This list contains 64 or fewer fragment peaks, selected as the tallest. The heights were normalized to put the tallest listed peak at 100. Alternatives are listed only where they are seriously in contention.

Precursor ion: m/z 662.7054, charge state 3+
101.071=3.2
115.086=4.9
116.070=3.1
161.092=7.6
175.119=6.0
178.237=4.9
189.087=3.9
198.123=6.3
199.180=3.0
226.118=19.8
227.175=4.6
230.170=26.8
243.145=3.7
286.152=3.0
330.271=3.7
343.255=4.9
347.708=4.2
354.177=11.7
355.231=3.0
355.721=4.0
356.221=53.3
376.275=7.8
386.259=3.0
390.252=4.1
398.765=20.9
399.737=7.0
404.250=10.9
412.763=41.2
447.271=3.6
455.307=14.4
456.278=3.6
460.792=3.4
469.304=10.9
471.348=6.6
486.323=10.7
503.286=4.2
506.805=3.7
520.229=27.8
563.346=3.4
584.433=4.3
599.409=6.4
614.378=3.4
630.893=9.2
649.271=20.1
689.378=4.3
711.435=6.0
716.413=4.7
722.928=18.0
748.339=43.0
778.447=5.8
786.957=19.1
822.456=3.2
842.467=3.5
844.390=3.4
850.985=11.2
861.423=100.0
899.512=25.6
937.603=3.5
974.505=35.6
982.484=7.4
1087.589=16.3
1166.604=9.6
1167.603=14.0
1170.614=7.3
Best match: TSPQQK[TMT6plex]LIIVEGC[Carbamidomethyl]QR (secure, 99%)
PTMs: a TMT 6/10/11-plex tag on K6 and carbamidomethylation on C13
Cleavages seen: 12 of 14
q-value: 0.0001
Observed mass: 1985.094 Da
Order not fixed by the main ion series: T1-S2, G12-C13
Identified fragments: [(175.12, "y1"), (520.23, "y4"), (649.27, "y5"), (748.34, "y6"), (861.42, "y7"), (974.51, "y8"), (1087.59, "y9"), (722.93, "y10 2+"), (786.96, "y11 2+"), (850.99, "y12 2+"), (189.09, "b2"), (899.51, "b6"), (506.81, "b7 2+"), (563.35, "b8 2+"), (842.47, "b13 2+"), (286.15, "y2-NH3"), (844.39, "y7-NH3"), (778.45, "y11-NH3 2+"), (161.09, "a2"), (198.12, "int(PQ-CO)"), (199.18, "int(LI-CO)"), (226.12, "int(PQ)"), (227.18, "int(LI)"), (354.18, "int(PQQ)"), (471.35, "int(K[TMT6plex]L)"), (486.32, "int(QK[TMT6plex])"), (584.43, "int(K[TMT6plex]LI)"), (599.41, "int(QK[TMT6plex]L)"), (614.38, "int(QQK[TMT6plex])"), (711.44, "int(PQQK[TMT6plex])"), (937.60, "int(PQQK[TMT6plex]LI)"), (101.07, "imm(Q)"), (230.17, "cleaved tag")]

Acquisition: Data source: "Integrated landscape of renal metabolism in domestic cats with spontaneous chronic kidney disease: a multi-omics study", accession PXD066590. Species of origin: Felis catus. Conditions of this sample: material: kidney medulla. Protease: trypsin. Mass spectrometer used: Orbitrap Fusion Lumos.